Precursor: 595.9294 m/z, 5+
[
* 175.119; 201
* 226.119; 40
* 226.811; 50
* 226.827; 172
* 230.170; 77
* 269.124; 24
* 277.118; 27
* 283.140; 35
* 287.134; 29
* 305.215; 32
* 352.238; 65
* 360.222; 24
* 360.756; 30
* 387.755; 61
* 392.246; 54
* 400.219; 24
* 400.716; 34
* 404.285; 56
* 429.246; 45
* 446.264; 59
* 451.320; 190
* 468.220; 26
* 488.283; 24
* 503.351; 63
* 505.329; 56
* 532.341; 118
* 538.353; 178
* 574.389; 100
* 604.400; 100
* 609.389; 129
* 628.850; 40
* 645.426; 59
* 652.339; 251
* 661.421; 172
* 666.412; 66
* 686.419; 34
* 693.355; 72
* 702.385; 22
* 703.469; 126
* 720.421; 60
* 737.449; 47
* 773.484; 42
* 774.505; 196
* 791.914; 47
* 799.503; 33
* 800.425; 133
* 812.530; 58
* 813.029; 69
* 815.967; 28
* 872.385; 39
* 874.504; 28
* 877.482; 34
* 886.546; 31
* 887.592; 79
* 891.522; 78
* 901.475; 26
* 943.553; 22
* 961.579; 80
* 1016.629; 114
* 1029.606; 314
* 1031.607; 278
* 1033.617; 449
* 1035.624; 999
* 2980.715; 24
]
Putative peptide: [TMTpro]-SQTVHFQGNPVTVANSIPQAGSK[TMTpro]
Estimated confidence: 0.90
Formula: C118[13C]14H213N33[15N]4O40 | Precursor error: -0.5 ppm | Bond coverage: 8 of 22 | Measured neutral mass: 2974.611 Da | Order not fixed by the main ion series: Q2-V4, F6-N9, P10-I17, P18-Q19, A20-G21
Fragment assignments: 305.215 (tag ion); 392.246 (b1); 429.246 (b5++); 446.264 (y6++); 451.320 (y1); 538.353 (y2); 652.339 (b9++); 666.412 (y4); 720.421 (b4); 791.914 (b12-H2O++); 891.522 (y6)
Likely also present: [TMTpro]-SIVVAIER [z=2] - 175.119 (y1); 488.283 (y4); 505.329 (b2); 604.400 (b3); 686.419 (y6); 703.469 (b4); 774.505 (b5); 799.503 (y7); 887.592 (b6); 1016.629 (b7)

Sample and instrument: The protease used was trypsin. Tandem mass spectra were obtained on Orbitrap Fusion Lumos.